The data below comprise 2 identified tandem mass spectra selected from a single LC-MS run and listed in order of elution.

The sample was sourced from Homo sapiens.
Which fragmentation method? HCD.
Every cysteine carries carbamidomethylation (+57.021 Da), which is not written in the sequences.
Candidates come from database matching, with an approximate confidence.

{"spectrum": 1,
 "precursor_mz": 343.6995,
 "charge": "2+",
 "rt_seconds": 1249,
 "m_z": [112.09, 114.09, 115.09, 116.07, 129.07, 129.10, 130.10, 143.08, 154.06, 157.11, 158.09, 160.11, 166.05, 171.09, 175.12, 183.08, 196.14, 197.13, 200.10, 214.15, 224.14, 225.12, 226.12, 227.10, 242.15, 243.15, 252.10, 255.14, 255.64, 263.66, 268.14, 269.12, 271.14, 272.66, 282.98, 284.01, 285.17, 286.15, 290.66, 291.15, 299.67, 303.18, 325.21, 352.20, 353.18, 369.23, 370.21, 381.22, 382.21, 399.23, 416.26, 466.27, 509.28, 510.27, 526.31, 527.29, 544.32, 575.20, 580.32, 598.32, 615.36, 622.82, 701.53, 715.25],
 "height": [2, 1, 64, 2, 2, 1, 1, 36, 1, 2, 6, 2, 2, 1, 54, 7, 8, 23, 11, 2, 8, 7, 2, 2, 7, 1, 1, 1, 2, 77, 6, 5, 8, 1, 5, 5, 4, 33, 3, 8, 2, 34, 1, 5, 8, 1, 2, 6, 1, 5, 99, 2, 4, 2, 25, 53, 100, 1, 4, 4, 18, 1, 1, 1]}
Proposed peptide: AAQLQR [0.99]
Peak annotations:
m/z 175.12: y1
m/z 303.18: y2
m/z 416.26: y3
m/z 544.32: y4
m/z 272.66: y4++
m/z 615.36: y5
m/z 143.08: b2
m/z 271.14: b3
m/z 157.11: y1-H2O
m/z 158.09: y1-NH3
m/z 285.17: y2-H2O
m/z 286.15: y2-NH3
m/z 399.23: y3-NH3
m/z 526.31: y4-H2O
m/z 527.29: y4-NH3
m/z 598.32: y5-NH3
m/z 299.67: y5-NH3++
m/z 115.09: a2
m/z 243.15: a3
m/z 200.10: int. AQ
m/z 214.15: int. QL-CO
m/z 242.15: int. QL
m/z 370.21: int. QLQ
m/z 112.09: imm R-NH3

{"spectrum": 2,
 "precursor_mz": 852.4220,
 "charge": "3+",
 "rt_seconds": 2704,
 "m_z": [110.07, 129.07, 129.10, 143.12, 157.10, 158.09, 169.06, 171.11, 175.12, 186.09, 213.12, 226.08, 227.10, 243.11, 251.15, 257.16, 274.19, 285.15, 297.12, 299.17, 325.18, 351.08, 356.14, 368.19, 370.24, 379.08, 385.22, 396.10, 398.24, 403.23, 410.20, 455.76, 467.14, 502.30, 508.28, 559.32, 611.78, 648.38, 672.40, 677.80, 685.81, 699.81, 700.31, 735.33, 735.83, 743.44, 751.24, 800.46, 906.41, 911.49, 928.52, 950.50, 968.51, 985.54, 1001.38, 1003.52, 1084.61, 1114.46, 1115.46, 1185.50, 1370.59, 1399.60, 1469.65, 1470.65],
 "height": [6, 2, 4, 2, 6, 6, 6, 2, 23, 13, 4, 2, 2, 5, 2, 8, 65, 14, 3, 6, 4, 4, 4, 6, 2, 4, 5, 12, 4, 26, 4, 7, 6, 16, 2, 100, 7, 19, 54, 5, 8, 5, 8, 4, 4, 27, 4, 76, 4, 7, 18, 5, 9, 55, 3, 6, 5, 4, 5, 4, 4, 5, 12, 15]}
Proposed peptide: [Acetyl]-GQILHPEECMYAVGQGALGVEVR [0.90]
Peak annotations:
m/z 175.12: y1
m/z 274.19: y2
m/z 403.23: y3
m/z 502.30: y4
m/z 559.32: y5
m/z 672.40: y6
m/z 743.44: y7
m/z 800.46: y8
m/z 928.52: y9
m/z 985.54: y10
m/z 1084.61: y11
m/z 158.09: y1-NH3
m/z 257.16: y2-NH3
m/z 385.22: y3-H2O
m/z 911.49: y9-NH3
m/z 455.76: y9-H2O++
m/z 968.51: y10-NH3
m/z 129.07: int. GA
m/z 129.10: int. VG-CO
m/z 143.12: int. AV-CO
m/z 157.10: int. VG
m/z 171.11: int. AV
m/z 186.09: int. GQ
m/z 227.10: int. PE
m/z 243.11: int. GQG
m/z 251.15: int. LH
m/z 285.15: int. VGQ
m/z 299.17: int. GALG
m/z 356.14: int. PEE
m/z 110.07: imm H